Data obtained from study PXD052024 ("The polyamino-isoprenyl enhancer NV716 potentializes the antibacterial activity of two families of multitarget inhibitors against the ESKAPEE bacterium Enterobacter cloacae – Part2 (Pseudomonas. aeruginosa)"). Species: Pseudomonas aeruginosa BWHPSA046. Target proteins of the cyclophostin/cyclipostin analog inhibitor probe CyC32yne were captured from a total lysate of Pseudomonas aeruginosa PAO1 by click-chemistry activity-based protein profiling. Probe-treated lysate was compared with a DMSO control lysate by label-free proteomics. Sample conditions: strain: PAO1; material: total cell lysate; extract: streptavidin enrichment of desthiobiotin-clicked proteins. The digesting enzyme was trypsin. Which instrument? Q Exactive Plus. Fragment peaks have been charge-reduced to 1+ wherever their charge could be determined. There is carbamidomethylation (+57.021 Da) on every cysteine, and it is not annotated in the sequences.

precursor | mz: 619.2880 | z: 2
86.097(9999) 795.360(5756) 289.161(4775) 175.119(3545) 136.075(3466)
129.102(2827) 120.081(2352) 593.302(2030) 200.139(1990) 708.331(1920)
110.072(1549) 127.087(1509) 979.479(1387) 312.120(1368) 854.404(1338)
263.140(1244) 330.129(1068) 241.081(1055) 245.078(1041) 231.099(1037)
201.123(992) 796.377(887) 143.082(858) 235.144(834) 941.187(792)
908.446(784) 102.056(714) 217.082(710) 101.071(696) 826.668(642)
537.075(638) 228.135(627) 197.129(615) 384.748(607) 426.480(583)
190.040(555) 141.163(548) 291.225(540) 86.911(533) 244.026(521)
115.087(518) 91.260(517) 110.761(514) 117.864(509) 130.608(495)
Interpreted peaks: {"175.119": "y1 +R", "593.302": "y5", "708.331": "y6 +D", "795.360": "y7 +S", "908.446": "y8 +L", "979.479": "y9 +A", "330.129": "b3 +EEA", "241.081": "b2-H2O", "312.120": "b3-H2O", "102.056": "a1", "231.099": "a2", "201.123": "internal LS", "86.097": "imm(L/I)", "120.081": "imm(F)"}
Peptide matches:
1) EEALSDAFAER (prob. 99%)
PTMs: none
Elemental formula: C52H80N14O21
Theoretical neutral mass: 1236.5622 Da
Bond coverage: 6 of 10
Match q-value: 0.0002
Observed mass: 1236.561 Da
Order not shown by the fragments: A7-E10